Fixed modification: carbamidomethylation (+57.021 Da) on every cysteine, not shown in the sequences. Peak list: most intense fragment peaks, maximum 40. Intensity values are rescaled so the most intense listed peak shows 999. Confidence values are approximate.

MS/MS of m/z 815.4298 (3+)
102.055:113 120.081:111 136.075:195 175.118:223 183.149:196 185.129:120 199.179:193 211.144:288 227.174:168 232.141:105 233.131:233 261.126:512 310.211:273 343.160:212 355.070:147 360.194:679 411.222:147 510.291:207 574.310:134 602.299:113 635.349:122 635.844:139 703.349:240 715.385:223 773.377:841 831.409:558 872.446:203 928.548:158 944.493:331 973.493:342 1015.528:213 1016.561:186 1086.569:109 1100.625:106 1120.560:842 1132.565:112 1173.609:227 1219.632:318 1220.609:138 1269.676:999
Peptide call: ILPGPHPFVAAEEAAIQENWVR
Est. probability: 90%
Other candidates: -
Chemical formula: C113H170N30O31
Precursor error: +1.1 ppm
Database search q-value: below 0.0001
Protein match: NUDIX hydrolase (RL3190, Q1MEE9)
Protein positions: 37-58
Organism: Rhizobium johnstonii
Measured neutral mass: 2443.268 Da
Order not shown by the fragments: P3-A11, N19-V21
Explained peaks: 831.409 y6; 944.493 y7; 703.349 y5; 175.118 y1; 715.385 b14²⁺; 1015.528 y8; 199.179 a2; 227.174 b2; 574.310 y4; 102.055 E immonium; 120.081 F immonium; 1086.569 y9; 1100.625 b11

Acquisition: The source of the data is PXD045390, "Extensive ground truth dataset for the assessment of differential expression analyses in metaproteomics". Protein digestion was performed with trypsin. Fragmentation was carried out by HCD, with Orbitrap Exploris 480 as the instrument.